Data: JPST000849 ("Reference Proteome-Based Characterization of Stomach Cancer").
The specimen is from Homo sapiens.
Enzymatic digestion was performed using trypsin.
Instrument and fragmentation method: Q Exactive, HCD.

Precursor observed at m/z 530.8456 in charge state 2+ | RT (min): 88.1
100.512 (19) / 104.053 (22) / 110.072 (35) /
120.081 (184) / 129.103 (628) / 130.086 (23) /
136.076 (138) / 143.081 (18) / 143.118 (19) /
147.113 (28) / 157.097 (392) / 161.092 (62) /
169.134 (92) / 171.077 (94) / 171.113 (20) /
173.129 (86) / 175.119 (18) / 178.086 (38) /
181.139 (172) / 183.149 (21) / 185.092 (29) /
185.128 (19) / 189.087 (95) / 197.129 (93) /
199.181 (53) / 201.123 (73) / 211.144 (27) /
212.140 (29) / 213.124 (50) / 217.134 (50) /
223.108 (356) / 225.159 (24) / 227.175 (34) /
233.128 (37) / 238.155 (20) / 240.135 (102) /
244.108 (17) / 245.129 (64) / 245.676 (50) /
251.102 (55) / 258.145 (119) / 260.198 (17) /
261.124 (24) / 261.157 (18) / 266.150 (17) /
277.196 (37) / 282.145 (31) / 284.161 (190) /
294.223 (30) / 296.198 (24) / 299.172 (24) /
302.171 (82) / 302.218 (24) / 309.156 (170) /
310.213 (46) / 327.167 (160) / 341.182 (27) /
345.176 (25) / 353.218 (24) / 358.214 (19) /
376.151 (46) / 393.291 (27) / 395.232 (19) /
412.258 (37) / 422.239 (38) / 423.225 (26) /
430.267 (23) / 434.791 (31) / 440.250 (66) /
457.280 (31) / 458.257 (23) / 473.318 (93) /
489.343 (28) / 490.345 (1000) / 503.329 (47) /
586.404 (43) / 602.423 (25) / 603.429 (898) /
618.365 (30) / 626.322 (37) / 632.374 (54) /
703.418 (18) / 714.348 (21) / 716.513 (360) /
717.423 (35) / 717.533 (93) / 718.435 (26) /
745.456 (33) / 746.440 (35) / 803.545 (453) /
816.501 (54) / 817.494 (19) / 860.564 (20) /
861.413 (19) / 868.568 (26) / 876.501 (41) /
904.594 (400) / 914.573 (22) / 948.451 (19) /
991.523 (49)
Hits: {"GVTSILPVLR(+6.02)": "99%"}
Molecular formula: C42[13C]6H87N13O13; Error: +1.8 ppm; Backbone bonds with an ion: 8 of 9; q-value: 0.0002; Protein: Stalled ribosome sensor GCN1 (GCN1, Q92616); Residues: 2260-2269; Organism: Homo sapiens; Precursor neutral mass: 1059.677 Da; Order not shown by the fragments: G1-V2
Fragment ions: 129.103 a2, 157.097 b2, 161.092 internal-TS-CO, 169.134 internal-PV-CO, 171.077 internal-TS-H2O, 173.129 internal-VT-CO, 181.139 y1, 183.149 internal-LP-CO, 189.087 internal-TS, 197.129 internal-PV, 199.181 internal-IL-CO, 201.123 internal-VT, 211.144 internal-LP, 227.175 internal-IL, 240.135 b3-H2O, 258.145 b3, 277.196 y2-NH3, 284.161 internal-TSI-H2O, 294.223 y2, 302.171 internal-TSI, 302.218 y5²⁺, 310.213 internal-LPV, 327.167 b4-H2O, 345.176 b4, 393.291 y3, 430.267 a5, 440.250 b5-H2O, 458.257 b5, 473.318 y4-NH3, 490.345 y4, 586.404 y5-NH3, 603.429 y5, 716.513 y6, 803.545 y7, 904.594 y8